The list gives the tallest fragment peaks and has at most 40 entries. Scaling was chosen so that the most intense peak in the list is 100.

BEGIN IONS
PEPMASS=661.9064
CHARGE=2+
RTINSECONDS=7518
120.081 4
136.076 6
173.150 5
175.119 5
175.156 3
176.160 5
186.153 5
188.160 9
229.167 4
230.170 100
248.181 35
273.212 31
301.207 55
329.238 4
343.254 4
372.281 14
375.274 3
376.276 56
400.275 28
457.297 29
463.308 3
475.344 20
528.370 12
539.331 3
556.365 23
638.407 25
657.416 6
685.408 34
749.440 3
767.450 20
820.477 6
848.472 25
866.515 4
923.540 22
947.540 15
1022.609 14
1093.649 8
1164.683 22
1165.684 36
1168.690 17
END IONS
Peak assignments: 376.276 (y1); 475.344 (y2); 638.407 (y3); 767.450 (y4); 866.515 (y5); 923.540 (y6); 1022.609 (y7); 301.207 (b1); 400.275 (b2); 457.297 (b3); 556.365 (b4); 685.408 (b5); 848.472 (b6); 947.540 (b7); 749.440 (y4-H2O); 273.212 (a1); 372.281 (a2); 528.370 (a4); 657.416 (a5); 820.477 (a6); 136.076 (Imm-Y); 230.170 (intact tag)
Shortlist:
1. (tmt)-AVGVEYVK(tmt) (99%)
Mods: a TMT 6/10/11-plex tag on the N-terminus and a TMT 6/10/11-plex tag on K8 | Formula: C56[13C]8H105N11[15N]2O16 | Calculated monoisotopic mass: 1321.8011 Da | Precursor error: -2.2 ppm | Explained intensity: 76% | Neutral mass: 1321.798 Da

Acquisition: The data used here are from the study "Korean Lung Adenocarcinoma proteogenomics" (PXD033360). The specimen is from Homo sapiens. Conditions of this sample: material: lung tissue; clinical group: never-smoker lung adenocarcinoma without EGFR or ALK alteration; extract: tryptic peptides, high-pH reversed-phase fraction, global proteome; fraction: 1. Peptides were generated by digestion with trypsin. Run on Q Exactive, fragmented with HCD.